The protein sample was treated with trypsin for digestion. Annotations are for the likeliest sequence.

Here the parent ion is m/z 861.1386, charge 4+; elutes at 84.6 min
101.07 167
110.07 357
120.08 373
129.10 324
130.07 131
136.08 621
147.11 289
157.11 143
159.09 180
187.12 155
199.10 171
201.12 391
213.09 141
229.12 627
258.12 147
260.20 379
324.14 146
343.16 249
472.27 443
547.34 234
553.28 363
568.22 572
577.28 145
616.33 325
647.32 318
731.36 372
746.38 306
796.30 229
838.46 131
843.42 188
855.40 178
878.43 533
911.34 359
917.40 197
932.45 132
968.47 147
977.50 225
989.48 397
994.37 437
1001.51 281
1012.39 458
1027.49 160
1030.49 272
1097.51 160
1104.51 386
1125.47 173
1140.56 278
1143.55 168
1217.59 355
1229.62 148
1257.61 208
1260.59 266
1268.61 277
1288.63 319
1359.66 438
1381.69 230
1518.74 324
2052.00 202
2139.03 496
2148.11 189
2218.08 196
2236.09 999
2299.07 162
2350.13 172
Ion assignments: 101.07 immonium Q, 110.07 immonium H, 120.08 immonium F, 147.11 y1, 324.14 b2, 568.22 b4, 647.32 y5, 746.38 y6, 796.30 b6, 911.34 b7, 932.45 y7, 989.48 y8, 994.37 b8-H2O, 1012.39 b8, 1104.51 y9, 1125.47 b9, 1217.59 y10, 1257.61 y22-NH3++, 1288.63 y11, 1359.66 y12, 2299.07 y20-H2O
Putative peptide: HWDEPMDTLQDLSEQEQAALDGWVSHFEK
Match probability: 99%
Formula: C151H217N39O52S
Mass error: -0.1 ppm
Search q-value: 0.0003
Measured neutral mass: 3440.525 Da
Order not shown by the fragments: H1-W2, D3-E4, P5-M6, Q10-Q17, S25-E28
Apparently also in the isolation window: LDNPSGSLEFHLEYVFNGSPDIK [z=3] - 229.12 b2, 260.20 y2, 343.16 b3, 472.27 y4, 616.33 y6, 1268.61 y11, 1381.69 y12, 2052.00 y18, 2139.03 y19, 2236.09 y20, 2350.13 y21